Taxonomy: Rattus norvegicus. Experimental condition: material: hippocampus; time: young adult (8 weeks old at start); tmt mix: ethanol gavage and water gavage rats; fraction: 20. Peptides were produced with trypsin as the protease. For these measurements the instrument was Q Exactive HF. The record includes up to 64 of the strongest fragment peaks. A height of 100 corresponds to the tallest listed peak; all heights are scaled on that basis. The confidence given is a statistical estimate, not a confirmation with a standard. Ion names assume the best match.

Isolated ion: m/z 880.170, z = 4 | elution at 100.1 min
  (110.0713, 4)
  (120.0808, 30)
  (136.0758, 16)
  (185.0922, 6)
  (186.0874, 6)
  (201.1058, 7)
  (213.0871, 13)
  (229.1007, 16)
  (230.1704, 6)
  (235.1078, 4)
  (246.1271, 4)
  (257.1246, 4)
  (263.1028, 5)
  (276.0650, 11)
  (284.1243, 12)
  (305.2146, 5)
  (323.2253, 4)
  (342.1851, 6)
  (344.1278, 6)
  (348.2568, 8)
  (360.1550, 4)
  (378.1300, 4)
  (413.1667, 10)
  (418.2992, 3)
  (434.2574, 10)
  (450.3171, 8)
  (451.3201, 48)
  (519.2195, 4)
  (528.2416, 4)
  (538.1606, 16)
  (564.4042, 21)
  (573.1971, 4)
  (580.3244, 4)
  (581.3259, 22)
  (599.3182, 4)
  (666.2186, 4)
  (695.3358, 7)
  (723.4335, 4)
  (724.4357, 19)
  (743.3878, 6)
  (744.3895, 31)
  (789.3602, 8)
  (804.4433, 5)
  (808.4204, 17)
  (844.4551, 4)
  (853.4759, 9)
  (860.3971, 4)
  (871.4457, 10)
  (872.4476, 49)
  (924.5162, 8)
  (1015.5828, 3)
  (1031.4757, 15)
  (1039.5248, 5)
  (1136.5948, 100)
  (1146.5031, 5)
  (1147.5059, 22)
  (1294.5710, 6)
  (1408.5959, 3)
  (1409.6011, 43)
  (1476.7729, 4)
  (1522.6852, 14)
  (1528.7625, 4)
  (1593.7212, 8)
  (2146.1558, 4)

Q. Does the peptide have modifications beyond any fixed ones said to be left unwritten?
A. Yes, it is modified: a TMTpro tag on the N-terminus, carbamidomethylation on C5, carbamidomethylation on C22 and a TMTpro tag on K24.

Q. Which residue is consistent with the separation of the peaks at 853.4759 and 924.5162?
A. Here the gap is 71.0403, a match for alanine (A) with its residue mass of 71.0371.

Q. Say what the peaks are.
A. 451.32 is y1, 564.40 is y2, 724.44 is y3, 853.48 is y4, 924.52 is y5, 1136.59 is y7, 434.26 is b1, 581.33 is b2, 744.39 is b3, 872.45 is b4, 1147.51 is b6, 1294.57 is b7, 1409.60 is b8, 1522.69 is b9, 1593.72 is b10, 844.46 is a4, 185.09 is int(DP-CO), 186.09 is int(GQ), 201.11 is int(PM-CO), 213.09 is int(DP), 229.10 is int(PM), 235.11 is int(DF-CO), 257.12 is int(AGQ), 263.10 is int(DF), 276.07 is int(C(+57.02)D), 284.12 is int(PDA), 342.19 is int(PMI), 344.13 is int(DPM), 360.16 is int(FDP), 378.13 is int(DFD), 413.17 is int(PDAE), 538.16 is int(C(+57.02)DFD), 573.20 is int(PDAEC(+57.02)), 120.08 is imm. F, 136.08 is imm. Y, 305.21 is whole tag

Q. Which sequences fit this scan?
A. (+304.21)-EFYQC(+57.02)DFDIAGQFDPMIPDAEC(+57.02)LK(+304.21) 0.99